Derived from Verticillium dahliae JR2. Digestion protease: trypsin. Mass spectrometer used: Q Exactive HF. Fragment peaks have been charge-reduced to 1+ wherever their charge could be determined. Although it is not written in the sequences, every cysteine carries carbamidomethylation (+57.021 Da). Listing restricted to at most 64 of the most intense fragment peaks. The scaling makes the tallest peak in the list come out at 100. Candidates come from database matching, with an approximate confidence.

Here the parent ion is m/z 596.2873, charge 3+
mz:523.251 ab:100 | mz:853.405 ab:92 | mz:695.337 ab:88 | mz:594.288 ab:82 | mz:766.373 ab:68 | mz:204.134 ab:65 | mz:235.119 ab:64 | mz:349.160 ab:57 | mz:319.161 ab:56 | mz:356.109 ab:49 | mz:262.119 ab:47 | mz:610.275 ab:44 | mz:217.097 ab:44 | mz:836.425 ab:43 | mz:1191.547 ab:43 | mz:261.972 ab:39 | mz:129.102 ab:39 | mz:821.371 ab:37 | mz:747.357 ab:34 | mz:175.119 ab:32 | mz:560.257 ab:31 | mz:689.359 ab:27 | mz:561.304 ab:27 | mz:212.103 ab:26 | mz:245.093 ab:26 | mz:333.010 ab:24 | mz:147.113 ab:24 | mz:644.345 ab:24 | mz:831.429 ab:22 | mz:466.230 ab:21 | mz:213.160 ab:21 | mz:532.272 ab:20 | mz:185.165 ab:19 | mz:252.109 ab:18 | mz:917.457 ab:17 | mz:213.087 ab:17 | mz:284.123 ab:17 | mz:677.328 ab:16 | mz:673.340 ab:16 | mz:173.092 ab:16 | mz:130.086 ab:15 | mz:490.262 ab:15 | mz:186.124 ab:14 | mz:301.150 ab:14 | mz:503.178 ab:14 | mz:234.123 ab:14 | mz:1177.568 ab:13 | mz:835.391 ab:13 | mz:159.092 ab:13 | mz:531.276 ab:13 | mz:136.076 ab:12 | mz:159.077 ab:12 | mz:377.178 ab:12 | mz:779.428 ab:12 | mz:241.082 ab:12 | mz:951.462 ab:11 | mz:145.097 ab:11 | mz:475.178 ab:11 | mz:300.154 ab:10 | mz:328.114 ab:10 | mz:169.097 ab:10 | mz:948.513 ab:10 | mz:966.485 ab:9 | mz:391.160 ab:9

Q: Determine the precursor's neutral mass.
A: The calculation (m/z − 1.00728) × 3 returns 1785.840 Da.

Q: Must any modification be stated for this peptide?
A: No, none.

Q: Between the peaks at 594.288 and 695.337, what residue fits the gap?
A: With a residue mass of 101.048, threonine (T) matches the gap of 101.049.

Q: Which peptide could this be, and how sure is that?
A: FNPHNPNLSATAGFDGK
Confidence: 99%
Competing matches: none

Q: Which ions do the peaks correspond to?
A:
| m/z | ion |
|---|---|
| 523.251 | y5 |
| 853.405 | y9 |
| 695.337 | y7 |
| 594.288 | y6 |
| 766.373 | y8 |
| 204.134 | y2 |
| 235.119 | internal-PH |
| 349.160 | internal-NPH |
| 319.161 | y3 |
| 262.119 | b2 |
| 610.275 | b5 |
| 129.102 | y1-H2O |
| 821.371 | b7 |
| 560.257 | internal-PHNPN |
| 212.103 | internal-NP |
| 245.093 | b2-NH3 |
| 147.113 | y1 |
| 466.230 | y4 |
| 252.109 | internal-HN |
| 677.328 | y7-H2O |
| 673.340 | internal-PHNPNL |
| 173.092 | internal-AT |
| 130.086 | y1-NH3 |
| 186.124 | y2-H2O |
| 301.150 | y3-H2O |
| 234.123 | a2 |
| 835.391 | y9-H2O |
| 159.077 | internal-SA |
| 145.097 | internal-AT-CO |
| 966.485 | y10 |
| 391.160 | internal-AGFD |

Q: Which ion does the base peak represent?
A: At m/z 523.251 the ion is y5, which denotes the last 5 residues (GFDGK), charge 1+.

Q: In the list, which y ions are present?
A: y1, y2, y3, y4, y5, y6, y7, y8, y9 and y10.

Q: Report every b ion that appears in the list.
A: b2, b5 and b7.

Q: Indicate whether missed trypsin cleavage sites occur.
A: Missed sites: 0.